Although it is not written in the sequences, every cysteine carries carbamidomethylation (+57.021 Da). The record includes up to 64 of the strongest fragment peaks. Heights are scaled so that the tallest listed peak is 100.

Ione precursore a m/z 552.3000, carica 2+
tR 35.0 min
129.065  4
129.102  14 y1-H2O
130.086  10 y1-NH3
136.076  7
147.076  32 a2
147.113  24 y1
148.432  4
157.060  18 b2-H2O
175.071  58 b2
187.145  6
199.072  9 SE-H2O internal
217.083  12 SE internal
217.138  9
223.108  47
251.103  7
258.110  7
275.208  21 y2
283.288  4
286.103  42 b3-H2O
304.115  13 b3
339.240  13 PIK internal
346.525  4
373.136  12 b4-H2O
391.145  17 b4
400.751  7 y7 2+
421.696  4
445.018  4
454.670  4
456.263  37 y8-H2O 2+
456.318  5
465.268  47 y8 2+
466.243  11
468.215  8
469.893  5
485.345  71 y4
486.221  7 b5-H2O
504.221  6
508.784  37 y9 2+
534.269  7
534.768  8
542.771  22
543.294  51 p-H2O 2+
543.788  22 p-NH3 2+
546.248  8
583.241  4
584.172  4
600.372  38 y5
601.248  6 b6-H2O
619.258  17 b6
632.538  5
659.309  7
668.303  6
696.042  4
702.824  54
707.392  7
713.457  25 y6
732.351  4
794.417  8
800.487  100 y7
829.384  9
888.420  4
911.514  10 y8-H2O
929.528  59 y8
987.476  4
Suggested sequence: SSESLDPIKK
Chance of being right: 99%
PTMs: none; Chemical formula: C47H82N12O18; Calculated monoisotopic mass: 1102.5870 Da; Mass error: -1.4 ppm; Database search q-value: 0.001; Organism: Schizosaccharomyces pombe; Neutral mass: 1102.585 Da; Residues whose order the peaks leave open: P7-I8

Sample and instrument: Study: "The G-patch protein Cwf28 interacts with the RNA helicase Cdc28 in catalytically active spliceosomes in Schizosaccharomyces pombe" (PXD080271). Taxon: Schizosaccharomyces pombe. Sample details: strain: h- cwf28-TAP::KanMX4; genotype: Cwf28 C-terminally TAP-tagged; material: tandem affinity purification eluate from cells; treatment: bait: Cwf28-TAP; medium: YE + 5S, 32 °C; extract: tandem affinity purification, tryptic digest. Digested with trypsin. Precursors were fragmented using HCD; instrument: LTQ Orbitrap Elite.